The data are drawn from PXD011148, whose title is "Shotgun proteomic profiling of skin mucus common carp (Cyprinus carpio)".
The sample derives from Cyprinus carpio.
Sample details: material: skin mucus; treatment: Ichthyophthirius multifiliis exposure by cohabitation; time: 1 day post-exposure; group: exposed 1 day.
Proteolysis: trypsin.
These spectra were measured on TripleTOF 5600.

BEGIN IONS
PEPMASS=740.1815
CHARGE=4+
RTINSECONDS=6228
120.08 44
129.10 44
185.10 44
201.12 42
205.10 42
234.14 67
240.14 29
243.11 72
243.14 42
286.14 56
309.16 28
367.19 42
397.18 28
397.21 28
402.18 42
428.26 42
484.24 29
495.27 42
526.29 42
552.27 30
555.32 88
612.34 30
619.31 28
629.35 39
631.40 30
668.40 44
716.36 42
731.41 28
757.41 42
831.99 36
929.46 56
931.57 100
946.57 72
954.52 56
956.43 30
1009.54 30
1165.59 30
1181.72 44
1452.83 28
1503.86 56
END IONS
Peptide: LLEAQIATGGIIDPLTGLHLPLEVAFKK, 90%
Modified residues: none | Elemental formula: C138H229N33O38 | Monoisotopic mass: 2956.7001 Da | Precursor error: -1.1 ppm | Bond coverage: 7 of 27 | Precursor neutral mass: 2956.697 Da | Order not shown by the fragments: L1-Q5, A7-G10, I11-D13, P14-L15, T16-L18, H19-L20, P21-K28
Peak assignments:
931.57,y8+
1181.72,y10+
1452.83,y13+
831.99,y15++
555.32,b5+
668.40,b6+
954.52,b10+
129.10,y1-H2O+
120.08,imm(F)